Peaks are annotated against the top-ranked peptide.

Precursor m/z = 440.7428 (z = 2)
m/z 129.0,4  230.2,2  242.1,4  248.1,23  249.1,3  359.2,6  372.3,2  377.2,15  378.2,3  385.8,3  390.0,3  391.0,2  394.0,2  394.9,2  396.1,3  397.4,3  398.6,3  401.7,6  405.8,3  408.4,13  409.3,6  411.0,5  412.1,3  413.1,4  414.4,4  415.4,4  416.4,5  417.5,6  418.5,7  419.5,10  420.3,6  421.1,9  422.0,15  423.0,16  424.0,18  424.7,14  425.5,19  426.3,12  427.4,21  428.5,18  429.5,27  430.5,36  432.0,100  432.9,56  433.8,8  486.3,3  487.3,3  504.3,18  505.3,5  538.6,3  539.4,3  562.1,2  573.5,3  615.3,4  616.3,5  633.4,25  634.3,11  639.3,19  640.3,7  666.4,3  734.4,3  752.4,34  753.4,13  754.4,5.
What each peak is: 230.2 (y2-H2O); 242.1 (b2); 248.1 (y2); 359.2 (y3-H2O); 372.3 (b3-NH3); 377.2 (y3); 378.2 (y3 isotope); 432.0 (parent-H2O++); 486.3 (b4-H2O); 504.3 (b4); 505.3 (b4 isotope); 615.3 (b5-H2O); 616.3 (b5-NH3); 633.4 (b5); 634.3 (b5 isotope); 639.3 (y5); 640.3 (y5 isotope); 752.4 (y6); 753.4 (y6 isotope)
Best hit: KIFDETK
Assignment confidence: very strong, 98%
Formula: C40H65N9O13 | Monoisotopic mass: 879.4702 Da | Mass error: +1.0 ppm | Cleavages seen: 4 of 6 | Observed mass: 879.471 Da

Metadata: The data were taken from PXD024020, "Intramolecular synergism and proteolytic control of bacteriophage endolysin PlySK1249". The study covers Streptococcus agalactiae FSL S3-026 and Streptococcus dysgalactiae subsp. equisimilis SK1249. The sample was digested using trypsin. Low-resolution MS/MS; allow 0.5 m/z on fragment masses.